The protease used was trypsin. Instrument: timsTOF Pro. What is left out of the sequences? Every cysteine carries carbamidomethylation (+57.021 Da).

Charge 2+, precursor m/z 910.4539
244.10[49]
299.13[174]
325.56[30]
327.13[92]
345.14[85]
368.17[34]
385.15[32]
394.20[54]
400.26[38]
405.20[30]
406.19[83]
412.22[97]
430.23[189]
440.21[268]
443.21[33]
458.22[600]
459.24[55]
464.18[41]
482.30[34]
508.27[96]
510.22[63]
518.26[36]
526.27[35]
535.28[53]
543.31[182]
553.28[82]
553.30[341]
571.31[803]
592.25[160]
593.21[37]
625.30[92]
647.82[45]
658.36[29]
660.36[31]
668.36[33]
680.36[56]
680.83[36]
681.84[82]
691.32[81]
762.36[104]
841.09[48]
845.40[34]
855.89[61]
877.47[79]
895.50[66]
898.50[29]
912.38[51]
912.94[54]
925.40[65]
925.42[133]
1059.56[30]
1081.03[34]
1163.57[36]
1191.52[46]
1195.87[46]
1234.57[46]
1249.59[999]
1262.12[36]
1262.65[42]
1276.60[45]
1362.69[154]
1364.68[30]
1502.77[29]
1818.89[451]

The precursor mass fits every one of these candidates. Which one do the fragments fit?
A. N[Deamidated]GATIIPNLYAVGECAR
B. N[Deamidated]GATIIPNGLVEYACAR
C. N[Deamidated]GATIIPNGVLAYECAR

Best fit: A
Matched b and y fragment ions: 15 for A, 10 for B and 10 for C.

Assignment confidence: 0.98
Peak identities: {"244.10": "b3", "327.13": "b4-H2O", "345.14": "b4", "406.19": "y3", "430.23": "a5", "440.21": "b5-H2O", "458.22": "b5", "553.30": "b6-H2O", "571.31": "b6", "592.25": "y5", "625.30": "y11 2+", "658.36": "internal-PNLYAV", "668.36": "b7", "681.84": "y12 2+", "691.32": "y6", "762.36": "y7", "877.47": "b9-H2O", "895.50": "b9", "925.42": "y8", "1249.59": "y11", "1362.69": "y12"}